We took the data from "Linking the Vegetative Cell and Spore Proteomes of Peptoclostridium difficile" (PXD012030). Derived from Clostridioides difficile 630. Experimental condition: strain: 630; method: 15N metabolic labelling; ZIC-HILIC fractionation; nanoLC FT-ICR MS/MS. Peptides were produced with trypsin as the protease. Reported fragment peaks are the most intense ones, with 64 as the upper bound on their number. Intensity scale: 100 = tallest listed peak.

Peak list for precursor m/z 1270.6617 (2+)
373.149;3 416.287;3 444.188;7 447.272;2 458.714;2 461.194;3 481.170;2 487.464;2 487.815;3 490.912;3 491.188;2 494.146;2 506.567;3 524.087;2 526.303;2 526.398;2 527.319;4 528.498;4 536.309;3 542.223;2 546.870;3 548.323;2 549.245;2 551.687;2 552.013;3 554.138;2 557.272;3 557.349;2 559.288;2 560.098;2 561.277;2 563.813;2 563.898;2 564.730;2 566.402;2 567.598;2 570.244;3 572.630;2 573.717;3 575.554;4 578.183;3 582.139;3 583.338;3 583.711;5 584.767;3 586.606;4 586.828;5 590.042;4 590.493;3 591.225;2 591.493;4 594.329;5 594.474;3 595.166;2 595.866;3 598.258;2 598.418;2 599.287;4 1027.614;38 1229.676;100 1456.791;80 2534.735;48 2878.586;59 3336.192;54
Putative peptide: AYEGGFAIGAFNISDLEQLQGVLK [60%]; alternatively another sequence or form [40%]
Peak assignments:
* 416.287 = y4+
* 527.319 = y5-NH3+
* 1027.614 = y9+
* 1229.676 = y11+
* 1456.791 = y13+